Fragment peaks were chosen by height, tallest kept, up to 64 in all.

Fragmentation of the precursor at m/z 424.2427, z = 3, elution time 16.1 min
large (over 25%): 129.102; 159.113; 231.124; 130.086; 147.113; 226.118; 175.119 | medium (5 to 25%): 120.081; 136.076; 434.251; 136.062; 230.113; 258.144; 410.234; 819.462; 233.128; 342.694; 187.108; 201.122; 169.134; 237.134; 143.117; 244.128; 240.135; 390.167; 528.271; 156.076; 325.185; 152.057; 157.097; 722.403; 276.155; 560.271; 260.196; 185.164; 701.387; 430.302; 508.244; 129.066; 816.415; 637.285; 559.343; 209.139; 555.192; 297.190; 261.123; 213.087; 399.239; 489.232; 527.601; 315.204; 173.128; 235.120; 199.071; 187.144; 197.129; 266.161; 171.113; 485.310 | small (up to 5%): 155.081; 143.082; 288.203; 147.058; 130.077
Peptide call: SVKHPYEVAIK - 99%
Calculated monoisotopic mass: 1269.7081 Da
Mass error: -1.5 ppm
Share of listed intensity explained: 47%
Backbone bonds with an ion: 8 of 10
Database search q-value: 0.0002
Measured neutral mass: 1269.706 Da
Termini: one end was not made by the enzyme
Annotated peaks: 129.102 [y1-H2O], 130.086 [y1-NH3], 136.076 [imm. Y], 147.113 [y1], 159.113 [a2], 187.108 [b2], 260.196 [y2], 297.190 [b3-H2O], 315.204 [b3], 390.167 [PYE internal], 410.234 [y7^2], 430.302 [y4], 434.251 [b4-H2O], 489.232 [PYEV internal], 559.343 [y5], 560.271 [PYEVA internal], 722.403 [y6], 819.462 [y7]

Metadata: Species sampled: Mus musculus. Experimental condition: material: kidney mitochondrial membranes; genotype: wild type; health: healthy; time: age 4-5 weeks. Enzymatic digestion was performed using trypsin. Mass spectrometer Q Exactive HF, fragmentation HCD.